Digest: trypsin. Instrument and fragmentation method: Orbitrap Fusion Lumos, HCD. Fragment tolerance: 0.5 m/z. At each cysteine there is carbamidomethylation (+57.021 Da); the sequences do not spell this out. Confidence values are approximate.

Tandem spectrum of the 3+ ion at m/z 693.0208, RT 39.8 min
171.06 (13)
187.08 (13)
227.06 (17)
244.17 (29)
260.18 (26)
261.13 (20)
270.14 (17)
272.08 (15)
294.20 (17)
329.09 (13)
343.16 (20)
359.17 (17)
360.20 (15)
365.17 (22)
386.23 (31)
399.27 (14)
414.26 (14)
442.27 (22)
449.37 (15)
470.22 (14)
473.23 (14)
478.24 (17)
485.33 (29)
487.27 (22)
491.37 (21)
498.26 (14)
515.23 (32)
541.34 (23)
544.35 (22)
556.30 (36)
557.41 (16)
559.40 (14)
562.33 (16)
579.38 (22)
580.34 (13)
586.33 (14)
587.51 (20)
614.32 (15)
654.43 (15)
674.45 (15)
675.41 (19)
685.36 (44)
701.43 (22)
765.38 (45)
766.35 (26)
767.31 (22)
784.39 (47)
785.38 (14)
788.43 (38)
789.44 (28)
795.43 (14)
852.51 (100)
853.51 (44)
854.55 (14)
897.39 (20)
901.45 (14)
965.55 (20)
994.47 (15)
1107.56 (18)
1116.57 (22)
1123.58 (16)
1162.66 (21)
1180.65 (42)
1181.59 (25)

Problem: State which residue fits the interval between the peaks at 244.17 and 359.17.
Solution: Gap: 115.00 | Match: aspartate (D) | Residue mass: 115.03

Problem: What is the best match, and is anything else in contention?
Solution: DQDGVVAVIGGTLSGETLAM[Oxidation]K - 0.99

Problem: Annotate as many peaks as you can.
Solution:
mz,ion
294.20,y2
365.17,y3
478.24,y4
579.38,y5
765.38,y7
852.51,y8
965.55,y9
1123.58,y11
1180.65,y12
244.17,b2
359.17,b3
515.23,b5
614.32,b6
784.39,b8
1162.66,y12-H2O
498.26,b5-NH3
487.27,a5
586.33,a6
562.33,y11^2+ or y5-NH3
685.36,b7 or b15^2+
766.35,y7 M+1
785.38,b8 M+1
853.51,y8 M+1
1181.59,y12 M+1